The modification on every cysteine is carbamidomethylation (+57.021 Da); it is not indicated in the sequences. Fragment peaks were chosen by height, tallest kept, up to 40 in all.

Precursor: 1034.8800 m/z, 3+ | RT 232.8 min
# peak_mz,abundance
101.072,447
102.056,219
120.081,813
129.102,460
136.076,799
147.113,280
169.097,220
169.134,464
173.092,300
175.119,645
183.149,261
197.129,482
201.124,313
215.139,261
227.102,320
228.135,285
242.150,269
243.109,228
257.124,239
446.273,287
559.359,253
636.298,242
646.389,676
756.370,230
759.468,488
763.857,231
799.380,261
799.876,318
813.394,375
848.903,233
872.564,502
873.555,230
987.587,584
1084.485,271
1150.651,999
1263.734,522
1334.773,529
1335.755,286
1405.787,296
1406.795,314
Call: VPEQEEDRTVSLQNAAAIYDLLSITLGR via the M+1 peak
Posterior probability: 0.90
Modified residues: none | Chemical formula: C134H221N37O47 | Source protein: Tetratricopeptide repeat protein 7A (TTC7A, Q9ULT0) | Measured neutral mass: 3101.618 Da (M+1 peak) | Residues the ladder does not order: V1-P2, E3-T9, V10-Q13, T25-G27
Peaks accounted for:
175.119,y1+ +R
446.273,y4+ +TLG
559.359,y5+ +I
646.389,y6+ +S
759.468,y7+ +L
872.564,y8+ +L
987.587,y9+ +D
1150.651,y10+ +Y
1263.734,y11+ +I
1334.773,y12+ +A
197.129,b2+ +VP
1084.485,b9+
756.370,b13++
813.394,b14++ +N
848.903,b15++ +A
169.134,a2+
201.124,int(TV)
215.139,int(IT)
227.102,int(PE)
242.150,int(LQ)
243.109,int(QN)
257.124,int(NAA)
101.072,imm. Q
102.056,imm. E
136.076,imm. Y

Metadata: The material is from Homo sapiens. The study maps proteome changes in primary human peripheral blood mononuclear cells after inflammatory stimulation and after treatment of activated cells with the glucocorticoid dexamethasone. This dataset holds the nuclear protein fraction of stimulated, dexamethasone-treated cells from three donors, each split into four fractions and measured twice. Conditions of this sample: material: peripheral blood mononuclear cells; treatment: inflammatory stimulation plus dexamethasone; extract: nuclear proteins; method: Q Exactive LC-MS/MS. The protein sample was treated with trypsin for digestion. Fragmented by HCD.